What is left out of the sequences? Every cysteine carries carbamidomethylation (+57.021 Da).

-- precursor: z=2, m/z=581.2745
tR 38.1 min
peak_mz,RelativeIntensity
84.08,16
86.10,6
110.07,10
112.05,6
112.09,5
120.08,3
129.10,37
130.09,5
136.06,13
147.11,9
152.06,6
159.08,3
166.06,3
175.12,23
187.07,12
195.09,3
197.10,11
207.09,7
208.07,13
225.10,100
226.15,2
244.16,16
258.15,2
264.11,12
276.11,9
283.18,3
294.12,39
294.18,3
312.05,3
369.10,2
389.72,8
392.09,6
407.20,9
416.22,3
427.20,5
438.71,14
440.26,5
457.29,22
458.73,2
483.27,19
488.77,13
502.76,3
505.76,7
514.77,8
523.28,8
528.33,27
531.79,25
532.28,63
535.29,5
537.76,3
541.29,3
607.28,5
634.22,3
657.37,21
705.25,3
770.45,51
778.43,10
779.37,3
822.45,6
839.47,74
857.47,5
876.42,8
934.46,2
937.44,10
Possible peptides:
1) SHS[Phospho]LEAPGKR | 99%
Chemical formula: C45H77N16O18P | Theoretical neutral mass: 1160.5339 Da | Precursor error: +0.4 ppm | Matched intensity: 64% | Measured neutral mass: 1160.534 Da
Fragment assignments:
  84.08 Imm-K-NH3
  86.10 Imm-L/I
  110.07 Imm-H
  112.09 Imm-R-NH3
  175.12 y1
  197.10 a2
  207.09 b2-H2O
  225.10 b2
  283.18 internal PGK
  294.12 b3-H3PO4
  392.09 b3
  407.20 b4-H3PO4
  440.26 y4-NH3
  457.29 y4
  488.77 y9-H3PO4++
  528.33 y5
  532.28 p-H3PO4++
  537.76 y9++
  607.28 b6-H3PO4
  634.22 b5
  657.37 y6
  705.25 b6
  770.45 y7
  839.47 y8-H3PO4
  937.44 y8

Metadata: Organisms in this study: Macaca mulatta and Rattus norvegicus. The sample: material: dorsolateral prefrontal cortex; time: 25.3 years of age; age group: aged; extract: heat-stable fraction, TiO2 phosphopeptide enrichment. The proteins underwent trypsin digestion. These spectra were measured on Q Exactive.